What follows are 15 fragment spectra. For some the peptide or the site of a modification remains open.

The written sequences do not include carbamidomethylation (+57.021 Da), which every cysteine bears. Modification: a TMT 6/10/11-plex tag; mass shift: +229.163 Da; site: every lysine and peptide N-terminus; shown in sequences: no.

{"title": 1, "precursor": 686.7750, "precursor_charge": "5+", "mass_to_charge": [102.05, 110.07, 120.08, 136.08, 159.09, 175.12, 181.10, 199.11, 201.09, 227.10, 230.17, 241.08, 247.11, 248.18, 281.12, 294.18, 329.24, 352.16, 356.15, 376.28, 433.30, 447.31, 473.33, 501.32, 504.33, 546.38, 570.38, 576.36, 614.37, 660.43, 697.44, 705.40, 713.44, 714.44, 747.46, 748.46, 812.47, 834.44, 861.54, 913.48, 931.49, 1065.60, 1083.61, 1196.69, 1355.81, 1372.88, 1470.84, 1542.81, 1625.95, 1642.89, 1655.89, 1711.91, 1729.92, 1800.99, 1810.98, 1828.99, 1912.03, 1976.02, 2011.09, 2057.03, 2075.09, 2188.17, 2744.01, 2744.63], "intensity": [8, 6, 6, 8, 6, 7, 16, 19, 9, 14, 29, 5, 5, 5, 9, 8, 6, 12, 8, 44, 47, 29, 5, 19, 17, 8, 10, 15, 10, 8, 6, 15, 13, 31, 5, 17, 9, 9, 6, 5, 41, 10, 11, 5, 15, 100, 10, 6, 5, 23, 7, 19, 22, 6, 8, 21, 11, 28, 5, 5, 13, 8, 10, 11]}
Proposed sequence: VATPVDWKDGDSVM[Oxidation]VLPTIPEEEAK (99%)
Theoretical neutral mass: 3428.8358 Da
Backbone bonds with an ion: 18 of 24
From protein: Peroxiredoxin-6 (PRDX6, P30041)
Location: 175-199
Residues the ladder does not order: A2-T3, P4-V5, W7-K8, G10-D11, P17-I19
Fragment assignments:
ion	m/z
y1	376.28
y6	931.49
y2	447.31
cleaved tag	230.17
b14	1976.02
b11	1642.89
b12	1729.92
b13	1828.99
b12-H2O	1711.91
internal TP	199.11
b3	501.32
internal TP-H2O	181.10
y3	576.36
y4	705.40
b8	1355.81
internal PE	227.10
b15	2075.09
b14-CH4SO	1912.03
b9	1470.84
internal EA	201.09
y5	834.44
b6	812.47
immonium E	102.05
b13-H2O	1810.98
b16	2188.17
internal PEE	356.15
a13	1800.99
immonium W	159.09
b1	329.24
y24-NH3(2+)	1542.81
b5	697.44
internal VM[Oxidation]	247.11
b15-CH4SO	2011.09
y17-H2O	2057.03
y6-H2O	913.48
a3	473.33

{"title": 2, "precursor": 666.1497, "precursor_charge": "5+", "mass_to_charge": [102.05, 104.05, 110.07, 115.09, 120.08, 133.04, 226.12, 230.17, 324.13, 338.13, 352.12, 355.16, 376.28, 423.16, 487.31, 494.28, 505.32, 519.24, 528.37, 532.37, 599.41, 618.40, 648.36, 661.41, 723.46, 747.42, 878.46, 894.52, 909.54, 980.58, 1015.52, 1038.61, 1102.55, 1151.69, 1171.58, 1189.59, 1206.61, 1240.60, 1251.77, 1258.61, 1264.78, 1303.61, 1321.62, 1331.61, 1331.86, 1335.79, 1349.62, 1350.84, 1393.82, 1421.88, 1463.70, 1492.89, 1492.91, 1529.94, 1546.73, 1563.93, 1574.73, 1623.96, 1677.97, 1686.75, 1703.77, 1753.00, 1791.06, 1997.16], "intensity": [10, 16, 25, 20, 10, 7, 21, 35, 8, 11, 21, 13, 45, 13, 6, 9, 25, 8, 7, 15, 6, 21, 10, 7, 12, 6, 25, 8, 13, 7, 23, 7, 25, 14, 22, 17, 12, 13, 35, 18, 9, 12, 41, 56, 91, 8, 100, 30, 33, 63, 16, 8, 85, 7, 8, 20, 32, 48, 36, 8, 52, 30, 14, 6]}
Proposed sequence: TYPGVMHSSCPQEMAAVKEFLEK (99%)
Theoretical neutral mass: 3325.7118 Da
Backbone bonds with an ion: 18 of 22
From protein: Acyl-protein thioesterase 2 (LYPLA2, O95372)
Location: 204-226
Residues the ladder does not order: T1-Y2, P3-G4, P11-Q12, E19-F20
Fragment assignments:
ion	m/z
b10	1349.62
y9	1492.91
y8	1421.88
b10-H2O	1331.61
b13	1703.77
y10	1623.96
y1	376.28
a10	1321.62
cleaved tag	230.17
y6	1251.77
b12	1574.73
y11	1753.00
y7	1350.84
b6	878.46
y2	505.32
immonium H	110.07
b8	1102.55
b7	1015.52
b9-H2O	1171.58
y3	618.40
internal PQ	226.12
b9	1189.59
immonium M	104.05
internal PQE	355.16
immonium E	102.05
b4	648.36
immonium F	120.08
b2	494.28
internal EFLE	519.24
a12	1546.73
y5	894.52
b13-NH3	1686.75
immonium C(cam)	133.04
internal AVK	528.37
internal AAVK	599.41
b5	747.42
y2-H2O	487.31

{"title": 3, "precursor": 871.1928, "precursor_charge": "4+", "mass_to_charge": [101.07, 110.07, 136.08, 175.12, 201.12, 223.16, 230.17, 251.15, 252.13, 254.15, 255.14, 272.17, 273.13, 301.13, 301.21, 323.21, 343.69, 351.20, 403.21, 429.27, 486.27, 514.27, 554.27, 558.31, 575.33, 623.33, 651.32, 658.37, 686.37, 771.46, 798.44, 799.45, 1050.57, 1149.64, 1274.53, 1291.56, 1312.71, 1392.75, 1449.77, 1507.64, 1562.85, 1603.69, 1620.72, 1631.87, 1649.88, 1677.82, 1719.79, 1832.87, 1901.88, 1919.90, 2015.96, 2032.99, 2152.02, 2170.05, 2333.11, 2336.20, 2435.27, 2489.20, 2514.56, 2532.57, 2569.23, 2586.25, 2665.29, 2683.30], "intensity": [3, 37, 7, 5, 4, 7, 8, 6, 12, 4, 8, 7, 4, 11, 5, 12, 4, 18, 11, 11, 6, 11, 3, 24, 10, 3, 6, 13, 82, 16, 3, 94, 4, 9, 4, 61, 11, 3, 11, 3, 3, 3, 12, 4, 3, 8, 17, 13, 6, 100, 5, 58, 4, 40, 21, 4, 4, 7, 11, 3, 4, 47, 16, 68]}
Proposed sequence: AQEQIPPGVYHISLVLTDSQNNRCEMPR (99%)
Theoretical neutral mass: 3480.7445 Da
Backbone bonds with an ion: 20 of 27
From protein: Desmoglein-3 (DSG3, P32926)
Location: 553-580
Residues the ladder does not order: T17-D18, S19-E25
Fragment assignments:
ion	m/z
y16	1919.90
b5	799.45
b4	686.37
y23	2683.30
y10	1291.56
y17	2032.99
y22	2586.25
y18	2170.05
immonium H	110.07
b3	558.31
y19	2333.11
internal PPGV	351.20
y14	1719.79
a5	771.46
y23-H2O	2665.29
y15	1832.87
a4	658.37
y13	1620.72
internal PPG	252.13
b10	1312.71
internal YH	301.13
internal PPGVY	514.27
y3	403.21
b11	1449.77
b2	429.27
b9	1149.64
cleaved tag	230.17
y2-NH3	255.14
y21	2489.20
y2	272.17
immonium Y	136.08
internal HI-CO	223.16
internal PPGVYH	651.32
y16-H2O	1901.88
internal HI	251.15
y1	175.12
y17-NH3	2015.96
b1	301.21
b8	1050.57
y18-H2O	2152.02
b13-H2O	1631.87
y22-NH3	2569.23
y10-NH3	1274.53
internal YH-CO	273.13
internal IS	201.12
internal PGV	254.15
y12	1507.64
y13-NH3	1603.69
b12	1562.85
b13	1649.88
immonium Q	101.07
internal PGVYH	554.27

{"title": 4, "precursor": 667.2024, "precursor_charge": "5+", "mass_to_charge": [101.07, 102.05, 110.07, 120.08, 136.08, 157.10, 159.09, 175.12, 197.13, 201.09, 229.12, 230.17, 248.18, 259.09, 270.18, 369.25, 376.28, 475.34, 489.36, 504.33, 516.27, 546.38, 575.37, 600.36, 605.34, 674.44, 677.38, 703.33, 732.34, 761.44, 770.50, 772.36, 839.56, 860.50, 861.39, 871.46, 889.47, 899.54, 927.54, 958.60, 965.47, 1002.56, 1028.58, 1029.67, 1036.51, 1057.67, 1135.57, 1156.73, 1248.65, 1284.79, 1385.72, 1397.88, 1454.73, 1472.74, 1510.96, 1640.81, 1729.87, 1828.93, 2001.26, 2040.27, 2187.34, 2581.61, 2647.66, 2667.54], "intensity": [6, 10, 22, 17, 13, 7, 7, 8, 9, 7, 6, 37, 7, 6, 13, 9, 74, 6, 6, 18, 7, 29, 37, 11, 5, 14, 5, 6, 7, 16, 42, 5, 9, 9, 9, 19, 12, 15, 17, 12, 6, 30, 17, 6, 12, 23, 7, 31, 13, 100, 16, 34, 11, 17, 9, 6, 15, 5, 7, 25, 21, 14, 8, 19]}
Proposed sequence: KLEEVVQILGDKFPCTLVAQK (98%)
Theoretical neutral mass: 3330.9760 Da
Backbone bonds with an ion: 12 of 20
From protein: Inosine triphosphate pyrophosphatase (ITPA, Q9BY32)
Location: 19-39
Residues the ladder does not order: K1-E4, G10-K12, P14-L17
Fragment assignments:
ion	m/z
b7	1284.79
y1	376.28
y5-NH3	770.50
cleaved tag	230.17
y3	575.37
b8	1397.88
b6	1156.73
b12	2040.27
b5	1057.67
b13	2187.34
y2	504.33
immonium F	120.08
y4	674.44
b4	958.60
immonium E	102.05
b9	1510.96
immonium Q	101.07
internal EE	259.09
internal EV	229.12
a5	1029.67
internal GDKF	677.38

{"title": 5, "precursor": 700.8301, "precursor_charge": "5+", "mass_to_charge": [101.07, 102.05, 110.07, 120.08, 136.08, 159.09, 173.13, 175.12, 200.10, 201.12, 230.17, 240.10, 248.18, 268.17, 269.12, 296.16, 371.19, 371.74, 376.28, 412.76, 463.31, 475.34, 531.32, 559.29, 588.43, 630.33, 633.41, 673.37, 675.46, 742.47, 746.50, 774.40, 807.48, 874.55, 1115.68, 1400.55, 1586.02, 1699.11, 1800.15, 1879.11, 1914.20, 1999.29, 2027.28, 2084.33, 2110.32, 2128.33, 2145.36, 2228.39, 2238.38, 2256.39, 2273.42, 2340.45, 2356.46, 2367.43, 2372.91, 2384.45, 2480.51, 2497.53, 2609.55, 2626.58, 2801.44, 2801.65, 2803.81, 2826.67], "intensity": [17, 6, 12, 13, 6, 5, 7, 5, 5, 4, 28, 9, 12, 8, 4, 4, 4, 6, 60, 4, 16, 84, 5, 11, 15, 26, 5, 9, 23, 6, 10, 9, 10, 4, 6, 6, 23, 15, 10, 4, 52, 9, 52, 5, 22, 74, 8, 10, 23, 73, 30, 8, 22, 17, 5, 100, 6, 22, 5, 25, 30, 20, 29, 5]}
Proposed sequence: SLKEQAIKITNLTQQLEQASIVK (99%)
Theoretical neutral mass: 3499.1160 Da
Backbone bonds with an ion: 16 of 22
From protein: Desmoplakin (DSP, P15924)
Location: 1604-1626
Residues the ladder does not order: S1-A6, I7-K8
Fragment assignments:
ion	m/z
b15	2384.45
y2	475.34
b13	2128.33
b14	2256.39
y1	376.28
b11	1914.20
b12	2027.28
cleaved tag	230.17
b17	2626.58
y4	675.46
b14-H2O	2238.38
b8	1586.02
b13-H2O	2110.32
a15	2356.46
b16	2497.53
immonium Q	101.07
b15-NH3	2367.43
y3	588.43
b9	1699.11
b10	1800.15
y5	746.50
a14	2228.39
a12	1999.29
internal SI-CO	173.13
b16-NH3	2480.51
b6	1115.68
immonium E	102.05
b17-NH3	2609.55
internal QA	200.10
internal QLE	371.19
internal SI	201.12
y6	874.55

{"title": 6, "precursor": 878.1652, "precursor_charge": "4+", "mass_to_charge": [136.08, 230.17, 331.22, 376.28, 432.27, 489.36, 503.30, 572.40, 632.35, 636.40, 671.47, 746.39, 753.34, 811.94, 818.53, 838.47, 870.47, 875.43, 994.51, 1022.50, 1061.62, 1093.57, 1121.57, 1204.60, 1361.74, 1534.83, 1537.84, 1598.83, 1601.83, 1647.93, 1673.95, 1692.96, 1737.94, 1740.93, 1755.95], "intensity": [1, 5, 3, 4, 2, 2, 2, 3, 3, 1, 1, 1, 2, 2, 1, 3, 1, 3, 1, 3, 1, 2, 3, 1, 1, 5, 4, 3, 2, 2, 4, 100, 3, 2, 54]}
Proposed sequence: AYCEPCYINTLEQCNVCSKPIM[Oxidation]ER (60%) / none of these (40%)
Fragment assignments:
ion	m/z
cleaved tag	230.17
y12-NH3(2+)	875.43
b4	753.34
immonium Y	136.08

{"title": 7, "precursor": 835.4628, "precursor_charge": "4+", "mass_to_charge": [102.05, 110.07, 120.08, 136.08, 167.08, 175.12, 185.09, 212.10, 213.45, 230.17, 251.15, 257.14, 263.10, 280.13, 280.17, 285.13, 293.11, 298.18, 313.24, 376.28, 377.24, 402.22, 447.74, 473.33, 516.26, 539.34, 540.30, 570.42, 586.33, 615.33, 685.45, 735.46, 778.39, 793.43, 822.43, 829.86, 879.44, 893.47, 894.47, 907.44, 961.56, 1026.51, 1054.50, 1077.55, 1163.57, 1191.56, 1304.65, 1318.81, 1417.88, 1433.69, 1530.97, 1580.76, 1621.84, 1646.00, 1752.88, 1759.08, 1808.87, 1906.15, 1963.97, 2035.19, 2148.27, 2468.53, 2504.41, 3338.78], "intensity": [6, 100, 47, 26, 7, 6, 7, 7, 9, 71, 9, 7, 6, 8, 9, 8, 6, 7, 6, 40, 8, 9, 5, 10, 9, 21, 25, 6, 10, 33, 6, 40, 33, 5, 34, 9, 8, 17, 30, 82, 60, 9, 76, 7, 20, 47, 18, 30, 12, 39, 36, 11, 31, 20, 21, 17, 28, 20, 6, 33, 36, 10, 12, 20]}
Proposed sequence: GDNVYEFHLEFLDLVKPEPVYK (99%)
Theoretical neutral mass: 3337.8207 Da
Backbone bonds with an ion: 18 of 21
From protein: Very-long-chain (3R)-3-hydroxyacyl-CoA dehydratase 3 (HACD3, Q9P035)
Location: 51-72
Residues the ladder does not order: G1-D2, P17-E18, P19-V20
Fragment assignments:
ion	m/z
immonium H	110.07
b6	907.44
b7	1054.50
cleaved tag	230.17
y6	961.56
b8	1191.56
immonium F	120.08
y1	376.28
y4	735.46
b10	1433.69
y14	2148.27
y9	1530.97
y13	2035.19
b5	778.39
b4	615.33
y7	1318.81
b13	1808.87
immonium Y	136.08
y2	539.34
a8	1163.57
y12	1906.15
y10	1646.00
b9	1304.65
y11	1759.08
y8	1417.88
b11	1580.76
a7	1026.51
b2	402.22
b3	516.26
internal HL	251.15
a6	879.44
internal FH	285.13
internal FH-CO	257.14
internal LVK	570.42
internal YE	293.11
immonium E	102.05
internal DLVK	685.45
b16(3+)	793.43

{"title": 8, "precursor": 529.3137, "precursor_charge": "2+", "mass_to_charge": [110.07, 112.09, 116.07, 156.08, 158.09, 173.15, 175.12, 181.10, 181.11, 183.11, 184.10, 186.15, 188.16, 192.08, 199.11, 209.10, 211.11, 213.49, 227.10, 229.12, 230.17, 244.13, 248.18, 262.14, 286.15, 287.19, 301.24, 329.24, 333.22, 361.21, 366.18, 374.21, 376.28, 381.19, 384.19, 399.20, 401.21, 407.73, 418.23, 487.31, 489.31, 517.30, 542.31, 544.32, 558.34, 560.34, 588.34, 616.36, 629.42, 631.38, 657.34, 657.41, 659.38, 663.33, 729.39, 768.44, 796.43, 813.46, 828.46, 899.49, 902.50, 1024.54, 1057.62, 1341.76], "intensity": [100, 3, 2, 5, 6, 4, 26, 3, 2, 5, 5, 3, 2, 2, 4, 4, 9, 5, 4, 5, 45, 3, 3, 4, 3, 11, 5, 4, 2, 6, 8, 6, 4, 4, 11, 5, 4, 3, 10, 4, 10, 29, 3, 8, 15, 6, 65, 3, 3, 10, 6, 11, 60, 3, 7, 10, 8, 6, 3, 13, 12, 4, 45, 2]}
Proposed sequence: VTGAVPER (90%)
Theoretical neutral mass: 1056.6130 Da
Backbone bonds with an ion: 5 of 7
From protein: Kinesin-like protein KIF13A (KIF13A, Q9H1H9)
Location: 830-837
Residues the ladder does not order: T2-G3, P6-E7
Fragment assignments:
ion	m/z
cleaved tag	230.17
precursor	1057.62
y1	175.12
b4	558.34
y3-NH3	384.19
b5	657.41
y7	729.39
y1-NH3	158.09
a1	301.24
b1	329.24
y3	401.21
b3	487.31
immonium R-NH3	112.09
a5	629.42
y2-H2O	286.15

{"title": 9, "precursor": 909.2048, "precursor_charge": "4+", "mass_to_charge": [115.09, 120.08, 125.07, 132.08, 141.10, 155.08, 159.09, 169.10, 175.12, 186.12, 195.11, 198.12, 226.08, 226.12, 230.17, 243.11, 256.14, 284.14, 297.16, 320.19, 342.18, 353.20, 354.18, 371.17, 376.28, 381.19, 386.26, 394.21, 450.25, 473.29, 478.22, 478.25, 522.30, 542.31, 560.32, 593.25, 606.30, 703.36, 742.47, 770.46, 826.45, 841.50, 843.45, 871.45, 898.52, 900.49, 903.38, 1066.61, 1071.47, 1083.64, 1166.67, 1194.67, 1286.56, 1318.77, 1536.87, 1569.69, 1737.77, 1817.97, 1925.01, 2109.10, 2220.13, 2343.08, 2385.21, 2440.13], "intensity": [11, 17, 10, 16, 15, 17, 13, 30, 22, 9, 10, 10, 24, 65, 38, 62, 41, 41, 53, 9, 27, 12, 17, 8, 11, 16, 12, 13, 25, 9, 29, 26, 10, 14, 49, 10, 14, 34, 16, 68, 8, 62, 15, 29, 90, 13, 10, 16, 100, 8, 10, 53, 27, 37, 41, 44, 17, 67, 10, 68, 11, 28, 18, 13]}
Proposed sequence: GVSSPIAGPAQPPPWPQPAPWSQPAFYDSSER (99%)
Theoretical neutral mass: 3632.7891 Da
Backbone bonds with an ion: 17 of 31
From protein: Synaptopodin-2 (SYNPO2, Q9UMS6)
Location: 635-666
Residues the ladder does not order: G1-V2, P5-I6, P9-A10, P13-Q17, P18-A19, P20-W21, S22-Q23, P24-A25, F26-Y27, S29-E31
Fragment assignments:
ion	m/z
y9	1071.47
b8	898.52
b6	770.46
internal QP	226.12
b7	841.50
internal PAQ	297.16
b11	1194.67
b4	560.32
y13	1569.69
internal PW	284.14
internal PW-CO	256.14
cleaved tag	230.17
internal PPPWPQ	703.36
internal PA	169.10
y4	478.22
y20	2343.08
y11	1286.56
internal PPPW	478.25
y1	175.12
internal GPAQ	354.18
y15	1737.77
internal GP	155.08
immonium F	120.08
internal PPW	381.19
a6	742.47
b10	1066.61
internal PA-CO	141.10
internal PPWPQ	606.30
b4-H2O	542.31
y21	2440.13
internal PAQP	394.21
immonium W	159.09
b2	386.26
y5	593.25
a11	1166.67
internal QP-CO	198.12
internal PP	195.11
y7	903.38
b3	473.29
internal PWS	371.17

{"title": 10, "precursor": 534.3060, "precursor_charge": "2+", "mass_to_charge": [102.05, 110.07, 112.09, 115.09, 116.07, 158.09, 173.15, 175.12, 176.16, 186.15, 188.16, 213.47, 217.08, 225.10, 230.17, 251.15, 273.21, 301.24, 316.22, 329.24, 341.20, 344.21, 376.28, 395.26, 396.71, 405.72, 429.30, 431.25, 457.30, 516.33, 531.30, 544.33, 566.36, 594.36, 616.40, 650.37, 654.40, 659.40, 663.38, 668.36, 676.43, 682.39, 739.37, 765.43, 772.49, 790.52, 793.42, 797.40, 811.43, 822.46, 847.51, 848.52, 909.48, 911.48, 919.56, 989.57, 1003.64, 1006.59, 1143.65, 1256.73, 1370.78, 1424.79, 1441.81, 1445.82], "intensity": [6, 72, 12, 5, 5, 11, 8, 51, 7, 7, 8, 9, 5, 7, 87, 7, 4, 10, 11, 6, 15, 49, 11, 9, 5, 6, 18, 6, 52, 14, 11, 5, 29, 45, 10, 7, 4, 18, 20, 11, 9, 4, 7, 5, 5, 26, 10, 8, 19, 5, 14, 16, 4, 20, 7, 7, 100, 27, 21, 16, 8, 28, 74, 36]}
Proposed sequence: VTYGATAR (90%)
Theoretical neutral mass: 1066.5974 Da
Backbone bonds with an ion: 4 of 7
From protein: Chondroitin sulfate proteoglycan 4 (CSPG4, Q6UVK1)
Location: 857-864
Residues the ladder does not order: T2-G4, A5-T6
Fragment assignments:
ion	m/z
cleaved tag	230.17
y1	175.12
immonium R-NH3	112.09
y1-NH3	158.09
a1	301.24
b4	650.37
y7	739.37
b1	329.24
b6	822.46

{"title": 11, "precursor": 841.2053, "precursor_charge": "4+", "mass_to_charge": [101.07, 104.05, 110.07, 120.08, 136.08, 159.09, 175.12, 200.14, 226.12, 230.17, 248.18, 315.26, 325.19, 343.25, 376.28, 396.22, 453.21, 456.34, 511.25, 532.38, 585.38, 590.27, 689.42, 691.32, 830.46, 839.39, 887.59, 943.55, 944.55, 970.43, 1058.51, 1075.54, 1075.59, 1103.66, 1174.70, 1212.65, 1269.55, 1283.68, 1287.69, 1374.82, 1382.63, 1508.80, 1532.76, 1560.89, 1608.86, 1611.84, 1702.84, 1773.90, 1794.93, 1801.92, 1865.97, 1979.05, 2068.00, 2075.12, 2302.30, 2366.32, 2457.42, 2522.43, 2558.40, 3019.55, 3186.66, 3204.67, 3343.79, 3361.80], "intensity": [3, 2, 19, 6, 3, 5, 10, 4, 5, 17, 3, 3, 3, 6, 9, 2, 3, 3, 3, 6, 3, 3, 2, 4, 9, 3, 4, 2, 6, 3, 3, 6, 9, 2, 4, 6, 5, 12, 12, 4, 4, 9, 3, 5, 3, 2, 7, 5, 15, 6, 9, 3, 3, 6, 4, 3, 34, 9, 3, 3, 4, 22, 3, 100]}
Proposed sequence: LCVSDRDVLPGTCVWSIASELIEKR (99%)
Theoretical neutral mass: 3360.7940 Da
Backbone bonds with an ion: 12 of 24
From protein: Myeloid differentiation primary response protein MyD88 (MYD88, Q99836)
Location: 191-215
Residues the ladder does not order: C2-D5, R6-D7, V8-L9, P10-C13, S16-I17, S19-E20, L21-E23
Fragment assignments:
ion	m/z
precursor	3361.80
cleaved tag	230.17
b9	1287.69
y1	175.12
b13	1702.84
y2	532.38
b14	1801.92
b7	1075.54
y16	2075.12
b1	343.25
immonium W	159.09
y11	1560.89
y10	1374.82
y5	887.59
y8	1174.70
b7-NH3	1058.51
y20	2558.40
a1	315.26
y24	3019.55
y7	1103.66

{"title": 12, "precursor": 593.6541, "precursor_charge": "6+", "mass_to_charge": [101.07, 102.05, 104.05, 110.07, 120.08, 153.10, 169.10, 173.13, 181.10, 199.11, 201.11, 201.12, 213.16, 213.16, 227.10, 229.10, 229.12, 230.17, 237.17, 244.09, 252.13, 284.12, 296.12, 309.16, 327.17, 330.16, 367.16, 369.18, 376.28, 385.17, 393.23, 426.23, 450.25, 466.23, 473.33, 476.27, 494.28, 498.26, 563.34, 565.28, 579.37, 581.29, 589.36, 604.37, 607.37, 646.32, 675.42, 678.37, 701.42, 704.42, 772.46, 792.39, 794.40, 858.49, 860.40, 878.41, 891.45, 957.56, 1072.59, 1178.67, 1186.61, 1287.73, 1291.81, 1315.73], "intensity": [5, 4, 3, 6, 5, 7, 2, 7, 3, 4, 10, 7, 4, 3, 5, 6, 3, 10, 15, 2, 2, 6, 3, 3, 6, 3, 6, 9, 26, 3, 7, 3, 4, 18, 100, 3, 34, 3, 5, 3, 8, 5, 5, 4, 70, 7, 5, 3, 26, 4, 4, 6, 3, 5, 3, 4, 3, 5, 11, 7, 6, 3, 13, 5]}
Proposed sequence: YTLPPGVDPTQVSSSLSPEGTLTVEAPMPK (90%)
Theoretical neutral mass: 3555.8788 Da
Backbone bonds with an ion: 12 of 29
From protein: Heat shock protein beta-1 (HSPB1, P04792)
Location: 142-171
Residues the ladder does not order: P5-G6, P9-E25
Fragment assignments:
ion	m/z
y2	473.33
b3	607.37
b2	494.28
y4	701.42
y1	376.28
internal PPGVD	466.23
y2(2+)	237.17
b8	1072.59
internal PM-CO	201.11
cleaved tag	230.17
internal PGVD	369.18
a3	579.37
b1	393.23
internal SL	201.12
internal SL-CO	173.13
internal PTQ	327.17
internal PM	229.10
internal PEG	284.12
b3-H2O	589.36
internal PE	227.10
b6	858.49
b7	957.56
immonium Q	101.07
immonium E	102.05
internal PT	199.11
b4	704.42
y3	604.37
y5	772.46
internal VE	229.12
internal PTQ-H2O	309.16
internal TVE	330.16
internal PTQV	426.23
internal PEGT	385.17
internal PT-H2O	181.10
internal PEGTL	498.26
b2-H2O	476.27
immonium M	104.05
internal PPG	252.13
internal AP	169.10

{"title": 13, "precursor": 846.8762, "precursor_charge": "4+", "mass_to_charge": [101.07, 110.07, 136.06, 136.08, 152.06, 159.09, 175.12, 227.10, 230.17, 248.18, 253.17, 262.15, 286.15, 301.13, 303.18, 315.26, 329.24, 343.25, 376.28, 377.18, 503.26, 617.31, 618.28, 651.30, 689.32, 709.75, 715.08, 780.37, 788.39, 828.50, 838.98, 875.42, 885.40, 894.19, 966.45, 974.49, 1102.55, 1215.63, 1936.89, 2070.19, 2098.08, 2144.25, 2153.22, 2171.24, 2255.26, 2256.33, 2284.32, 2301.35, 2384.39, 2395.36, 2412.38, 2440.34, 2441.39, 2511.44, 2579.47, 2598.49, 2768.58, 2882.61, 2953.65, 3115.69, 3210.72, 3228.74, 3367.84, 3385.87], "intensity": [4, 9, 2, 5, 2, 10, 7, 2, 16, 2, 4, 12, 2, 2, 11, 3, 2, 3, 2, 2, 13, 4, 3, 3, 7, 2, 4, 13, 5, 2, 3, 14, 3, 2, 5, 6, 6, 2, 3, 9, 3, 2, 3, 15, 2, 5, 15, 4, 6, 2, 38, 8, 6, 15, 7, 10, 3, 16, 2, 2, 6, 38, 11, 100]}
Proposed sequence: DSGQYWPSIYHTMASPCSAMAYHHDSR (90%)
Theoretical neutral mass: 3383.4749 Da
Backbone bonds with an ion: 8 of 26
From protein: WD repeat and FYVE domain-containing protein 1 (WDFY1, Q8IWB7)
Location: 55-81
Residues the ladder does not order: D1-Q4, P7-M20, A21-Y22
Fragment assignments:
ion	m/z
cleaved tag	230.17
b5	780.37
y2	262.15
immonium W	159.09
immonium H	110.07
y1	175.12
immonium Y	136.08
b6	966.45
b4	617.31
immonium Q	101.07
y5	651.30
y7	885.40
y3	377.18

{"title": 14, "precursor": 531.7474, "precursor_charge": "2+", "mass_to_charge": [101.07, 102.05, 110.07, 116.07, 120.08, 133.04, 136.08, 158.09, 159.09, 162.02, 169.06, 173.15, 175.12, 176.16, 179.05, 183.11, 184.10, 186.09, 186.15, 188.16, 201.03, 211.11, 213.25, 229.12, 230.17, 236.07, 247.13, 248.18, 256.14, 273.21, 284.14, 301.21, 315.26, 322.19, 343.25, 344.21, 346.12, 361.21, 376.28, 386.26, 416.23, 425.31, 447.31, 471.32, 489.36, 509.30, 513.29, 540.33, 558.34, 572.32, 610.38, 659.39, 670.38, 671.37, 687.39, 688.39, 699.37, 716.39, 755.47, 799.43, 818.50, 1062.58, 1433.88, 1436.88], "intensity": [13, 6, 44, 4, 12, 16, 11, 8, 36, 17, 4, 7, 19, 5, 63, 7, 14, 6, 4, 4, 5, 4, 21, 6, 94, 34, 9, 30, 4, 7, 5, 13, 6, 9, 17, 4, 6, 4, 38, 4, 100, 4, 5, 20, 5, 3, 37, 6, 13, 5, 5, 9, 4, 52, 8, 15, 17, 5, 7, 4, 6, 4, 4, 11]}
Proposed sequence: ADPWQGC (95%)
Theoretical neutral mass: 1061.4803 Da
Backbone bonds with an ion: 6 of 6
From protein: Small ribosomal subunit protein bS21m (MRPS21, P82921)
Location: 81-87
Residues the ladder does not order: none
Fragment assignments:
ion	m/z
b2	416.23
cleaved tag	230.17
y1	179.05
a4	671.37
b3	513.29
immonium W	159.09
y2	236.07
b4	699.37
immonium C(cam)	133.04
immonium Q	101.07
b1	301.21
a1	273.21
y3-H2O	346.12

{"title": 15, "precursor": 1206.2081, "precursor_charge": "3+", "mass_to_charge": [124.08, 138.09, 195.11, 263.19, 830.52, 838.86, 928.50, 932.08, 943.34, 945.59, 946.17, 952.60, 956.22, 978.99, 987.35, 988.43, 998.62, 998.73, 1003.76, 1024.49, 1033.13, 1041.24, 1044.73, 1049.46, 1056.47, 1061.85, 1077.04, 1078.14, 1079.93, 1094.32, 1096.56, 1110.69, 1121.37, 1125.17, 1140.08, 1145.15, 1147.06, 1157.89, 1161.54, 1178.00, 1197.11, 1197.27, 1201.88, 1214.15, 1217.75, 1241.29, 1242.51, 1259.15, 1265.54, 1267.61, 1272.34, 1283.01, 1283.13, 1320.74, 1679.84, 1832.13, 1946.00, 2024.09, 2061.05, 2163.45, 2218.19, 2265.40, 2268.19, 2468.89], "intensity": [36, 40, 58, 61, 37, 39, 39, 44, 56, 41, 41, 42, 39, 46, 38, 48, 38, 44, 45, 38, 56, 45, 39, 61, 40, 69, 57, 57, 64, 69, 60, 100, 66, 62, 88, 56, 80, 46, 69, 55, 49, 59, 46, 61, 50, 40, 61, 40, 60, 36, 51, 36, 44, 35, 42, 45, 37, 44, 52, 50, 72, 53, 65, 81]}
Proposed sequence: none found

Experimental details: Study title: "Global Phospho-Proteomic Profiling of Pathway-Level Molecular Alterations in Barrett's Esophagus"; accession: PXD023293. The sample was obtained from Homo sapiens. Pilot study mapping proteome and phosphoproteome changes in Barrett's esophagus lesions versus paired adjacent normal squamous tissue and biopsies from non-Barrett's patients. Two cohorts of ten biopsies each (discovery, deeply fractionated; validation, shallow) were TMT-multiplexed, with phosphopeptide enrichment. Protease: trypsin. For these measurements the instrument was Q Exactive HF-X. Processing: isotope clusters collapsed and converted to charge 1; other peaks left as measured.